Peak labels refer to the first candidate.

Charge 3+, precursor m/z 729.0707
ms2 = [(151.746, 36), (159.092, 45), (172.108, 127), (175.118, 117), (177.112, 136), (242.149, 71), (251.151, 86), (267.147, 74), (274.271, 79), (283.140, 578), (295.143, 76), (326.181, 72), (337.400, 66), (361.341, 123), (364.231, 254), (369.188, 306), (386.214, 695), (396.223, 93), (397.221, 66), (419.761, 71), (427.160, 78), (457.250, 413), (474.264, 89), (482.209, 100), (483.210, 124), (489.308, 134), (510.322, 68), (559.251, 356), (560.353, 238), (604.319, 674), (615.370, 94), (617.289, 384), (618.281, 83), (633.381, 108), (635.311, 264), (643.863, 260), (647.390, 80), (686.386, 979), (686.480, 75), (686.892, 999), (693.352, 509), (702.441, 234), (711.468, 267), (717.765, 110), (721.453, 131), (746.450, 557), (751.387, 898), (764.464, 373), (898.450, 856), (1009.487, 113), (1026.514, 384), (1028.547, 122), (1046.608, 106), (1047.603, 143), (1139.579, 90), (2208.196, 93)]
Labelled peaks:
175.118  y1
386.214  y4
457.250  y5
604.319  y6
751.387  y7
898.450  y8
1026.514  y9
364.231  b3
764.464  b7
369.188  y4-17
1009.487  y9-17
560.353  b5-18
647.390  b6-18
746.450  b7-18
242.149  internal QI
251.151  internal LH
267.147  internal FF-28
283.140  internal PGQ
295.143  internal FF
396.223  internal PGQI
Peptide call: ILHTISVPGQIQFFFAPGGR, confident
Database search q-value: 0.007
Observed mass: 2184.190 Da
Stretches of unproven order: I1-H3, T4-V7, P8-I11, P17-G19

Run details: Conditions of this sample: organism: marine metagenome; material: seawater viral concentrate; extract: exoproteins 10 kDa to 0.2 µm, TCA/acetone precipitated. enzyme=trypsin. The peptide ions were fragmented by HCD; the mass spectrometer was Q Exactive.